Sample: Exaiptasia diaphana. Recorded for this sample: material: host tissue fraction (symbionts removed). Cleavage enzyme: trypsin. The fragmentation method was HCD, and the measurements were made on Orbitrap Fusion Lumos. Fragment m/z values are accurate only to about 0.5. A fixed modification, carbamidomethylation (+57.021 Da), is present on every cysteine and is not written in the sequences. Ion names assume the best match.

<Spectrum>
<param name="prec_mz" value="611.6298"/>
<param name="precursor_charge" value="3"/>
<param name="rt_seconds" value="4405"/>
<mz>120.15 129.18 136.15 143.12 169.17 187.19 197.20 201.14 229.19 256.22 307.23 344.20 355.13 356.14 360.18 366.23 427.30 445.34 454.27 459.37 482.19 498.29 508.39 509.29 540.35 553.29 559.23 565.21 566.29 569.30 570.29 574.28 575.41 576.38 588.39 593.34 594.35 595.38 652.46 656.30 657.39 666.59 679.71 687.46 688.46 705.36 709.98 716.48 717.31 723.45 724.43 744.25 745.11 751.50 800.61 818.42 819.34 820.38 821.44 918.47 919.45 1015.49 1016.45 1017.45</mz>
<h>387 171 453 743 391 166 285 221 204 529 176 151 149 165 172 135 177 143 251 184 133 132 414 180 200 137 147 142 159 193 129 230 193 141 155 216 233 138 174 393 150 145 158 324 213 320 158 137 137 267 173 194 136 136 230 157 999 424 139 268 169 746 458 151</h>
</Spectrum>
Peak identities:
| m/z | ion |
|---|---|
| 120.15 | immonium F |
| 129.18 | y1-H2O |
| 136.15 | immonium Y |
| 201.14 | a2 |
| 229.19 | b2 |
| 307.23 | y2 |
| 454.27 | y3 |
| 508.39 | y8++ |
| 569.30 | y4 |
| 656.30 | y5 |
| 657.39 | y5 M+1 |
| 687.46 | b6-H2O |
| 705.36 | b6 |
| 818.42 | b7 |
| 819.34 | y6 |
| 820.38 | y6 M+1 |
| 918.47 | y7 |
| 919.45 | y7 M+1 |
| 1015.49 | y8 |
| 1016.45 | y8 M+1 |
Best hit: IDVETFLPVYSDFCK [confident, 99%]
Mods: only the fixed ones; Formula: C85H125N17O26S; Calculated monoisotopic mass: 1831.8702 Da; Explained intensity: 44%; Cleavages seen: 9 of 14; Source protein: EF-hand domain-containing protein (A0A913X7K1); Taxon: Exaiptasia diaphana; Neutral mass: 1831.868 Da